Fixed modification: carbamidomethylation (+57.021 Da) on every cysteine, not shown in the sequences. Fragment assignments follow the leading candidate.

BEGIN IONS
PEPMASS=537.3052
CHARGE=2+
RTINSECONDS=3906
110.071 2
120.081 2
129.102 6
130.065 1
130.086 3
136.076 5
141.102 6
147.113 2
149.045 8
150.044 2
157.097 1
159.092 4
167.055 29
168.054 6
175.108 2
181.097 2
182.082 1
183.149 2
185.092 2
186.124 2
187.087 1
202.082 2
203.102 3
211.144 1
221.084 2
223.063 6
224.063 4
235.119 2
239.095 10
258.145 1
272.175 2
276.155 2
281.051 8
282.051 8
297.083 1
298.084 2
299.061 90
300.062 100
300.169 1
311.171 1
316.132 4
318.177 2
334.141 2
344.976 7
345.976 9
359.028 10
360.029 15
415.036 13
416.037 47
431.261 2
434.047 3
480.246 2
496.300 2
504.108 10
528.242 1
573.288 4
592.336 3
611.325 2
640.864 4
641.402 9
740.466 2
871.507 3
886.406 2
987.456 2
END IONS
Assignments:
m/z 129.10: y1-H2O
m/z 130.09: y1-NH3
m/z 147.11: y1
m/z 175.11: a2
m/z 185.09: b2-H2O
m/z 203.10: b2
m/z 300.17: y3-H2O
m/z 316.13: b3-H2O
m/z 318.18: y3
m/z 334.14: b3
m/z 431.26: y4
m/z 641.40: y6
m/z 740.47: y7
m/z 871.51: y8
Best match: TTMVPILGNK (highly likely, 90%)
Modifications: none
Monoisotopic mass: 1072.5951 Da
Mass error: +0.7 ppm
Bonds covered: 6 of 9
Cleavage: one end was not made by the enzyme

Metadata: The sample derives from Phaffia rhodozyma. Conditions of this sample: strain: CBS 6938; material: cells; time: 12 h culture; extract: K-ε-GG ubiquitin remnant peptide enrichment. Cleaved with trypsin. Spectra were acquired by HCD fragmentation; the instrument was Q Exactive HF-X.